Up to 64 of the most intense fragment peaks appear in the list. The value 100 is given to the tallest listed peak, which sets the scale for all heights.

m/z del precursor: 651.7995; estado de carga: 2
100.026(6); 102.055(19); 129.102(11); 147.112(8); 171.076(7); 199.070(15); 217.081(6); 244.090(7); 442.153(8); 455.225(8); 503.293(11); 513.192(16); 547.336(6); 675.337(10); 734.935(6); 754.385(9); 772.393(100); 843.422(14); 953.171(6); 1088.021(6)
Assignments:
mz,ion
102.055,a1
129.102,y1-H2O
147.112,y1
199.070,b2-H2O
217.081,b2
244.090,internal EN
442.153,b4-H2O
455.225,internal PGDGK
503.293,y5
513.192,b5-H2O
675.337,y7
754.385,y8-H2O
772.393,y8
843.422,y9
Best candidate: ESENAPGDGKGNK (99%)
Modifications: none
Chemical formula: C51H83N17O23
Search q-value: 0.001
Protein's organism: Homo sapiens
Precursor neutral mass: 1301.584 Da
Order not shown by the fragments: E1-S2, E3-N4, G7-D8, G9-N12

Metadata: The sample under study is from Homo sapiens. The study looks for plasma proteins cleared by the receptor stabilin-2, whose damaging variants are linked to venous thrombosis. Cells stably expressing stabilin-2 fused to TurboID were incubated with human plasma and biotin. Biotinylated proteins from endocytic vesicles were purified on streptavidin and identified by mass spectrometry to find stabilin-2 specific ligands. Cleavage enzyme: trypsin. Instrument: Q Exactive, HCD.